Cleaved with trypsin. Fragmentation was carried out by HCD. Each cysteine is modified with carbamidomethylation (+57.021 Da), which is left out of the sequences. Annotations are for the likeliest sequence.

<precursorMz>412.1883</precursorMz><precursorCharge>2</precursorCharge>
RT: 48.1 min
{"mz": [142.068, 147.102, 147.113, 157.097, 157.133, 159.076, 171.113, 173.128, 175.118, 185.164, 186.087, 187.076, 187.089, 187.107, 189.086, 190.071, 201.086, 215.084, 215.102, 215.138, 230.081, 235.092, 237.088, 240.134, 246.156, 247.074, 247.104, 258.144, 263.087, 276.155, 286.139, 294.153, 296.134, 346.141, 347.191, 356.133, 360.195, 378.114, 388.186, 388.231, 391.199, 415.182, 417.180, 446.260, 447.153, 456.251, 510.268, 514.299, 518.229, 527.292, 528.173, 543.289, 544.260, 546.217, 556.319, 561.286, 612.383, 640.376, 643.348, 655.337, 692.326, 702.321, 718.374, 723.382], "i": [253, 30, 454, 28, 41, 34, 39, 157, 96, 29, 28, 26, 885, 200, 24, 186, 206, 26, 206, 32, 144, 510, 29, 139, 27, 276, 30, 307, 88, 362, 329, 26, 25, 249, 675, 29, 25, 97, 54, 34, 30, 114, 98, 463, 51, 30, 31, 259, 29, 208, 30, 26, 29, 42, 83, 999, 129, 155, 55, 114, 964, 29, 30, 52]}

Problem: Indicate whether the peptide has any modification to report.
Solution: No reportable modification.

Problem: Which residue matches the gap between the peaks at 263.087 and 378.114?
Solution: They sit 115.027 apart, and that matches aspartate (D) (residue mass 115.027).

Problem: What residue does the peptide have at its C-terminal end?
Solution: K, that is, lysine.

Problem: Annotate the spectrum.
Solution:
- 147.113: y1
- 276.155: y2
- 347.191: y3
- 446.260: y4
- 561.286: y5
- 692.326: y6
- 263.087: b2
- 378.114: b3
- 258.144: y2-H2O
- 544.260: y5-NH3
- 235.092: a2
- 171.113: internal VA
- 187.107: internal DV-CO
- 201.086: internal AE
- 215.102: internal DV
- 247.074: internal MD
- 286.139: internal DVA
- 346.141: internal MDV
- 415.182: internal DVAE
- 417.180: internal MDVA

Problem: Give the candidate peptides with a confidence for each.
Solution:
- MMDVAEK 99%

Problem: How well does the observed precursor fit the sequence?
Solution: Theoretical m/z 412.1881; mass error +0.6 ppm.

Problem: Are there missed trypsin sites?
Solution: It has none.

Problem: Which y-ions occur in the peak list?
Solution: y1, y2, y3, y4, y5 and y6.